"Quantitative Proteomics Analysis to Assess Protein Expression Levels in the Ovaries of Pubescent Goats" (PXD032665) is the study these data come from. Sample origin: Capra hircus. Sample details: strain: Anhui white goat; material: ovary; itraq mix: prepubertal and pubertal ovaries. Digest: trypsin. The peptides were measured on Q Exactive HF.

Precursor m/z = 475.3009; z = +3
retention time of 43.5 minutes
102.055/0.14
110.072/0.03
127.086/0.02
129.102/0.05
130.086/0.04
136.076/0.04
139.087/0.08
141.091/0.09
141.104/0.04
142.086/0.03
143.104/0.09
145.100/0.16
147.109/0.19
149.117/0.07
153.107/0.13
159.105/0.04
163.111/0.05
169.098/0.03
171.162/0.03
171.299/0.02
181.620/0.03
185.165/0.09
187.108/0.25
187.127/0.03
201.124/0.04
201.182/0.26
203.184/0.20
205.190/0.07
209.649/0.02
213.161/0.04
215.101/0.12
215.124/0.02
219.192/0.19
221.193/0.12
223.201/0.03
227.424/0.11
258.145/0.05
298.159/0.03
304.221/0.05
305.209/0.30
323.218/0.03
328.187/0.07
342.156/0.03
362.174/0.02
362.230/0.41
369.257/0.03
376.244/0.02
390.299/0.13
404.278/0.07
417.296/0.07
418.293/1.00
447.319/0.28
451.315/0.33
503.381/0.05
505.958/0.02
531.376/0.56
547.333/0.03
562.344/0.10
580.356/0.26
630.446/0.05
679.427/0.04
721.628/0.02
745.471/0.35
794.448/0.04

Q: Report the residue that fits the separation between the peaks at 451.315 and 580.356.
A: Gap 129.041: glutamate (E), residue mass 129.043.

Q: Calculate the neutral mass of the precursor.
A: 1422.881 Da, the result of (m/z minus 1.00728) times 3.

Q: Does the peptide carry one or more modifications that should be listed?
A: Affirmative: an iTRAQ 8-plex tag on the N-terminus and an iTRAQ 8-plex tag on K7.

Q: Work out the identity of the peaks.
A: 102.055 = imm. E, 305.209 = intact tag, 390.299 = a1, 418.293 = b1, 451.315 = y1, 503.381 = a2, 531.376 = b2, 562.344 = y2-H2O, 580.356 = y2, 630.446 = b3, 679.427 = y3, 745.471 = b4, 794.448 = y4

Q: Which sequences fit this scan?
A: (+304.21)-ILVDVEK(+304.21)
Confidence: very high
Also possible: none close